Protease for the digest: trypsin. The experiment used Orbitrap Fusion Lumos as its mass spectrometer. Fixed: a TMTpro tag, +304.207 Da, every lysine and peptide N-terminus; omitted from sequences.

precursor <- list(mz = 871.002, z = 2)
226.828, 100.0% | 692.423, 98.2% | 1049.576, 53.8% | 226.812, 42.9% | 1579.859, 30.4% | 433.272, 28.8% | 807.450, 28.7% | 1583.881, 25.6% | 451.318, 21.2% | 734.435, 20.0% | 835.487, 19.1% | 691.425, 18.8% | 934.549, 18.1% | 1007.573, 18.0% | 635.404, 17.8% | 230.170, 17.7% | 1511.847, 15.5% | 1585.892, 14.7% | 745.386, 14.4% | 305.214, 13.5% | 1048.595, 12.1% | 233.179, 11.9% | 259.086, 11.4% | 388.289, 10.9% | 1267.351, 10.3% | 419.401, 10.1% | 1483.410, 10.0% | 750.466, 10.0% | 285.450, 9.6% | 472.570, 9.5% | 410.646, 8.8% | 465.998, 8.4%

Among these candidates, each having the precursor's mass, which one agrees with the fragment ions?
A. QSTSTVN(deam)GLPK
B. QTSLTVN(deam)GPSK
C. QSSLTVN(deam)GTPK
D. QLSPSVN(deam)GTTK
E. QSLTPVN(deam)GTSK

Select B (QTSLTVN(deam)GPSK).

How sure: secure
Ions assigned: {"305.214": "intact tag", "433.272": "b1", "451.318": "y1", "635.404": "y3", "692.423": "y4", "734.435": "b4", "807.450": "y5", "835.487": "b5", "934.549": "b6", "1007.573": "y7", "1049.576": "b7"}